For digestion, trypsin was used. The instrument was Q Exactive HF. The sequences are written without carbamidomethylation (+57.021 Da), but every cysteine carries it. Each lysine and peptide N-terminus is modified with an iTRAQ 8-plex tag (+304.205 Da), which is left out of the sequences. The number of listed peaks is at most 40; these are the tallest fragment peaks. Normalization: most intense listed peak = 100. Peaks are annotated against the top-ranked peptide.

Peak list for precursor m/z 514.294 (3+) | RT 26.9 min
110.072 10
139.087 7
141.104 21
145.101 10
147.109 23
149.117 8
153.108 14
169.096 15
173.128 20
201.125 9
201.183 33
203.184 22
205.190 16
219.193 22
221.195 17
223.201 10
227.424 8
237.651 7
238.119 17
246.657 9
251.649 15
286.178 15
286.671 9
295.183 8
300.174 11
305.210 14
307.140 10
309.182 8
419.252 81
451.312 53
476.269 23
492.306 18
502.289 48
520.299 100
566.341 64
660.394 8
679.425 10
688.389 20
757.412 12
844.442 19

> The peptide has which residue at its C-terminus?
Lysine (K)

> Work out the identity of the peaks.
[(451.312, "y1"), (566.341, "y2"), (679.425, "y3"), (419.252, "b1"), (520.299, "b2"), (688.389, "b4"), (502.289, "b2-H2O"), (757.412, "b5-H2O"), (844.442, "b6-H2O"), (492.306, "a2"), (660.394, "a4"), (169.096, "internal PA"), (305.210, "intact tag")]

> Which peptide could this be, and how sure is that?
NTPASSLDK (almost certain, 99%)

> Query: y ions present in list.
y1, y2 and y3.

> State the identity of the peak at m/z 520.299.
The peak at m/z 520.299 is assigned to b2, which represents the first 2 residues (NT), charge 1+.

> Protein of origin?
2'-5'-oligoadenylate synthetase 1 domain-containing protein (A0A8C2SDL8), residues 5 to 13 (other genes whose proteins hold it: 1).

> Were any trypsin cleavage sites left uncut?
Count: 0.